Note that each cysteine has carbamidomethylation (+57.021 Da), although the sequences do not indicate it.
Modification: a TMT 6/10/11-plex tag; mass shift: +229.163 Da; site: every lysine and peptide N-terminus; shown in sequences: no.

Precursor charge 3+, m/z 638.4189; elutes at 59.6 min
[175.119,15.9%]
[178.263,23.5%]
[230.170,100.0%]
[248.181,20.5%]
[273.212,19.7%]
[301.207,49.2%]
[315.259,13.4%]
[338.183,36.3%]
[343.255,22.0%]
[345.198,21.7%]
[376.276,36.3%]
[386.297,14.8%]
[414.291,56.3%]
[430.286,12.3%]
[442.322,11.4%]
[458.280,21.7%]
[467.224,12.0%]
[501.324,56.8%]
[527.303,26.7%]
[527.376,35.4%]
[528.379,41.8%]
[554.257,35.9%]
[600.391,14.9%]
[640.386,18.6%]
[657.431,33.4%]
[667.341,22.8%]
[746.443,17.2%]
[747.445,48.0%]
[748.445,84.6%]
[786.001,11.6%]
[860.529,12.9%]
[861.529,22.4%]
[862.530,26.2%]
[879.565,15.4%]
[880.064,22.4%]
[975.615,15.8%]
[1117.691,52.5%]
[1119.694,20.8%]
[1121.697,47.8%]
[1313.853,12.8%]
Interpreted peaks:
376.276: y1
1313.853: y8
657.431: y8++
786.001: y11++
343.255: b1
442.322: b2
600.391: b4
315.259: a1
230.170: tag ion
Possible identities:
1) LVGTPGAELLKK (0.90)
Molecular formula: C80[13C]12H160N17[15N]3O22; Monoisotopic mass: 1912.2330 Da; Precursor mass error: +1.0 ppm; Matched intensity: 22%; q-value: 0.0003; Measured neutral mass: 1912.235 Da; Order taken from the database: G3-T4, P5-K11

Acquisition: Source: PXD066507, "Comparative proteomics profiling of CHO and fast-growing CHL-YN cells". Sample organism: Cricetulus griseus. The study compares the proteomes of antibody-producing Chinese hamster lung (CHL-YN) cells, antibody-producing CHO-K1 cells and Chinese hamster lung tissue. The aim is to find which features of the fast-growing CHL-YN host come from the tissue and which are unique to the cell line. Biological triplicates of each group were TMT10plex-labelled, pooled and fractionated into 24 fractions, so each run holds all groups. Experimental condition: tmt channels: CHO-K1-IgG cells, CHL-YN-IgG cells, lung tissue (triplicates); fraction: 23. Protease for the digest: trypsin. Instrument: Orbitrap Fusion Lumos; fragmentation: HCD.